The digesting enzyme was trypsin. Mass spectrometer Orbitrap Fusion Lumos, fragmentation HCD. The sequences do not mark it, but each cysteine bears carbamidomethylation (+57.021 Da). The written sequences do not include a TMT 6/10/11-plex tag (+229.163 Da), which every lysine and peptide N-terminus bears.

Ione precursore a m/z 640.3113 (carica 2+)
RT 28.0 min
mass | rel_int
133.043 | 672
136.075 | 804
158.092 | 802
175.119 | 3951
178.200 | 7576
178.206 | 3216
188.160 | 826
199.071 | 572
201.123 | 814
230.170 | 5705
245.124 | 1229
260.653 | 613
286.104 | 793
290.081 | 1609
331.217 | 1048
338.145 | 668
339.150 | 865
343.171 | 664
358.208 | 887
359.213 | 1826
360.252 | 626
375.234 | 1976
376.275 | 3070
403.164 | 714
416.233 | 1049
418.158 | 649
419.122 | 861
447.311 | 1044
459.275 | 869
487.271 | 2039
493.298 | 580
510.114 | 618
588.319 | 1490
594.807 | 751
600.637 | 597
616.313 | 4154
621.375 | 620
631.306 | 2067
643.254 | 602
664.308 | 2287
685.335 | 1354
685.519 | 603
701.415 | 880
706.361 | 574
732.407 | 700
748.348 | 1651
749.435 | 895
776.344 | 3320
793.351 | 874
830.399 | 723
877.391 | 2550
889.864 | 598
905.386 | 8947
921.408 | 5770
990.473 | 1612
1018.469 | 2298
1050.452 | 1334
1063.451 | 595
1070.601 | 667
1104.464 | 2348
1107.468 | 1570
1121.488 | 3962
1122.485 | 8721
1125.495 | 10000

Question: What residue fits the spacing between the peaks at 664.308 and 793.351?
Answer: That is a gap of 129.043, so it matches glutamate (E) (residue mass 129.043).

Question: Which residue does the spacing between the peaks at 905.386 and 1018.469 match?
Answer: The interval measures 113.083 and matches leucine or isoleucine (L/I), residue mass 113.084.

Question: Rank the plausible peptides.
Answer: EGAECELSR 0.99

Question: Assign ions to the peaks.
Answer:
y1 +R 175.119
y3 +LS 375.234
y5 +CE 664.308
y6 +E 793.351
y8 +GA 921.408
b1 +E 359.213
b2 +G 416.233
b3 +A 487.271
b4 +E 616.313
b5 +C 776.344
b6 +E 905.386
b7 +L 1018.469
y1-NH3 158.092
y2-NH3 245.124
y3-NH3 358.208
a1 331.217
a3 459.275
a4 588.319
a5 748.348
a6 877.391
a7 990.473
prec-H2O²⁺ 631.306
internal-CEL 403.164
internal-ECE 419.122
Imm-C(cam) 133.043
whole tag 230.170

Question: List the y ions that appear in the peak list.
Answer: y1, y3, y5, y6 and y8.

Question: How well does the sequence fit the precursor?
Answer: The expected m/z is 640.3111, making the error +0.3 ppm.